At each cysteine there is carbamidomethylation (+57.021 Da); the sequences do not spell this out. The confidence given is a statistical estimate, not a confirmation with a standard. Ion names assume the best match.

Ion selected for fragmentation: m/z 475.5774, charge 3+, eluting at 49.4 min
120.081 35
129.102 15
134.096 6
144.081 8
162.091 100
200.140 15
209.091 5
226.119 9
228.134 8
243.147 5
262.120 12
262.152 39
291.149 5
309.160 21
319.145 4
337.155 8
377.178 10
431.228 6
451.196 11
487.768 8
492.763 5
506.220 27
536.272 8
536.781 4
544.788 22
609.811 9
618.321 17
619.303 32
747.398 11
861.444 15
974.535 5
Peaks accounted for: y2 262.152, y3 377.178, y4 506.220, y5 619.303, y6 747.398, y7 861.444, y7 2+ 431.228, y8 974.535, y8 2+ 487.768, y9 2+ 544.788, y10 2+ 618.321, b2 337.155, b3 451.196, y9-NH3 2+ 536.272, y10-NH3 2+ 609.811, b2-H2O 319.145, a1 162.091, a2 309.160, internal-NL-CO 200.140, internal-NL 228.134, internal-NK 243.147, internal-FN 262.120, imm(F) 120.081
Peptide: [+42.0106]-FFNLNKLEDSR, 0.99
Mods: acetylation on the N-terminus
Molecular formula: C64H97N17O20
Precursor mass error: +0.6 ppm
Protein: Cytoplasmic aconitate hydratase (ACO1, P21399)
Position in protein: 21-31
Neutral mass: 1423.710 Da

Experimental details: The sample under study is from Homo sapiens. Enzyme: trypsin. Note that fragmentation was by HCD.